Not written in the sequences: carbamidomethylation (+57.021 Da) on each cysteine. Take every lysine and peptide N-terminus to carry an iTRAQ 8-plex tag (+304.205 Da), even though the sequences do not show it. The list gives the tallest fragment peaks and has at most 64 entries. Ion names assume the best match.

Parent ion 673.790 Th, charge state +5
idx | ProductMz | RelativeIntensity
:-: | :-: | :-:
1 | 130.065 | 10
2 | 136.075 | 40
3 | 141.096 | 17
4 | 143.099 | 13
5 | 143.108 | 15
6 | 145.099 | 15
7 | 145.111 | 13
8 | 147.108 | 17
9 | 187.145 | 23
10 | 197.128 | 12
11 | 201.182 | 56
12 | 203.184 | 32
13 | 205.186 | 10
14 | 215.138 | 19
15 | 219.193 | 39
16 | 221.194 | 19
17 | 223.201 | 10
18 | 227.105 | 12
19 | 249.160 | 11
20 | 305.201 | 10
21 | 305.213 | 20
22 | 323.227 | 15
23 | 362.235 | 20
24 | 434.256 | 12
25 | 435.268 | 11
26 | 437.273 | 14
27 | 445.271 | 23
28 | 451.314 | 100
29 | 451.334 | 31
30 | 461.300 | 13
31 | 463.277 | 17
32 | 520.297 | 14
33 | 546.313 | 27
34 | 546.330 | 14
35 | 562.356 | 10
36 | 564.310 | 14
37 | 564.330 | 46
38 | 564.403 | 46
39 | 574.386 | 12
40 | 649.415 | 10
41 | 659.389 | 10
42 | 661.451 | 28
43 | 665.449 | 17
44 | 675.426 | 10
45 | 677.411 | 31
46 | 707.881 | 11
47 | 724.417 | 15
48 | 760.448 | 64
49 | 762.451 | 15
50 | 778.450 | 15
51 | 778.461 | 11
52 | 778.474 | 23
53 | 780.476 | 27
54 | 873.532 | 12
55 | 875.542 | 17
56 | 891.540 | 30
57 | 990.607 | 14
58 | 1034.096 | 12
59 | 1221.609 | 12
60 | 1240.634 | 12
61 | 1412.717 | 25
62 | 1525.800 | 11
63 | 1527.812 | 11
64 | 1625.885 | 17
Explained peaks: 451.314 is y(1) +K, 564.403 is y(2) +I, 665.449 is y(3) +T, 780.476 is y(4) +D, 362.235 is b(1) +G, 463.277 is b(2) +T, 564.330 is b(3) +T, 677.411 is b(4) +I, 778.461 is b(5) +T, 891.540 is b(6) +L, 990.607 is b(7) +V, 1034.096 is b(14)^2, 875.542 is y(5)-H2O, 445.271 is b(2)-H2O, 546.313 is b(3)-H2O, 760.448 is b(5)-H2O, 873.532 is b(6)-H2O, 649.415 is a(4), 187.145 is internal-TI-CO, 197.128 is internal-TI-H2O, 215.138 is internal-TI, 136.075 is imm Y, 305.213 is intact tag
Hits:
1. GTTITLVLKEEASDYLELDTIK	0.99
Molecular formula: C130[13C]21H254N33[15N]3O48 | Share of listed intensity explained: 49% | Bond coverage: 12 of 21 | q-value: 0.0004 | Protein: Endoplasmin (Hsp90b1, P08113) | Location: 244-265 | Stretches of unproven order: L8-D14, Y15-L18

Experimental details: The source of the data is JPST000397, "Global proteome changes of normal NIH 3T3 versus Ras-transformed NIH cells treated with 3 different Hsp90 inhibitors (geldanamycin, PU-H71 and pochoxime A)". Sampled organism(s): Mus musculus. Sample conditions: material: cultured fibroblast cells; time: 24 h treatment; medium: DMEM with 10% fetal bovine serum; mixed in run: normal NIH-3T3 and Ras-transformed NIH-3T3 cells treated with vehicle (DMSO), geldanamycin, PU-H71 or pochoxime A. Proteins were cut into peptides with trypsin. Instrument for these spectra: TripleTOF 5600.